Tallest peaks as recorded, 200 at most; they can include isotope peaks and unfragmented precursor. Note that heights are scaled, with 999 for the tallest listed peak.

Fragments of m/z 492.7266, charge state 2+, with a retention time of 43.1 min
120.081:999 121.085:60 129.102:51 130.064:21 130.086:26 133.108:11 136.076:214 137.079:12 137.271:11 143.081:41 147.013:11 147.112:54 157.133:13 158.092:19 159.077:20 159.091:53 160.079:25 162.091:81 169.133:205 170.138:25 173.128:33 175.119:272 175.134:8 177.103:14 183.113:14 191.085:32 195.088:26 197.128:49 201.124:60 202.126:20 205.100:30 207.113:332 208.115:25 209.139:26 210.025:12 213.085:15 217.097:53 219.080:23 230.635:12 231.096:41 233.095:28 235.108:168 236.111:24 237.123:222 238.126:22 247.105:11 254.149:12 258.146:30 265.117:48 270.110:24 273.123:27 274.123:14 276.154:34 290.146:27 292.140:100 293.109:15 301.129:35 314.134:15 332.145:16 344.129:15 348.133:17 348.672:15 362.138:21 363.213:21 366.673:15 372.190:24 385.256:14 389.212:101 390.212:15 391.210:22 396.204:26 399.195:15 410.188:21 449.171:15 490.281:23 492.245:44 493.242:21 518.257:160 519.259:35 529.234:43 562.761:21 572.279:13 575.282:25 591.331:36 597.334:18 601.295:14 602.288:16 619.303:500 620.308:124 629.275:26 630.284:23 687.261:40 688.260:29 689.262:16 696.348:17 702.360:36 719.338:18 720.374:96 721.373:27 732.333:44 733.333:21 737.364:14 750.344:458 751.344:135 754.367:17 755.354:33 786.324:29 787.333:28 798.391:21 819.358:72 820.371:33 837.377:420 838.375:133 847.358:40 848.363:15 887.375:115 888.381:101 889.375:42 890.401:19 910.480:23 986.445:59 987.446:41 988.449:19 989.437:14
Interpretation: FSMTEVDR 99%
Modified residues: none
Mass error: +0.4 ppm
Share of listed intensity explained: 59%
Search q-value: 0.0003
Measured neutral mass: 983.439 Da
Specificity: one end was not made by the enzyme
Fragment matches:
120.081,Imm-F
619.303,y5
750.344,y6
837.377,y7
207.113,a2
175.119,y1
235.108,b2
518.257,y4
751.344,y6 13C
838.375,y7 13C
620.308,y5 13C
389.212,y3
819.358,y7-H2O
121.085,Imm-F 13C
217.097,b2-H2O
732.333,y6-H2O
231.096,TE internal
519.259,y4 13C
191.085,SM-CO internal
205.100,MT-CO internal
233.095,MT internal
290.146,y2
208.115,a2 13C
372.190,y3-NH3
236.111,b2 13C
219.080,SM internal
410.188,y7-H2O++
733.333,y6-H2O 13C
362.138,MTE internal
158.092,y1-NH3
348.133,b3-H2O
390.212,y3 13C
213.085,TE-H2O internal
344.129,MTE-H2O internal
366.673,y6-H2O++
449.171,SMTE internal
601.295,y5-H2O

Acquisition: organism=Homo sapiens. The study compares the secreted proteome of human bone marrow mesenchymal stromal cells with that of leukocyte- and platelet-rich fibrin, an established growth-factor therapy, in the context of wound healing and regeneration. Conditioned media from three donors per group were analysed by label-free quantitative proteomics, with an additional pooled sample per group. Sample conditions: material: L-PRF conditioned medium; extract: conditioned medium, 3 kDa ultrafiltration. Digestion protease: trypsin. Peptides were fragmented with HCD and the spectra were recorded on LTQ Orbitrap Elite.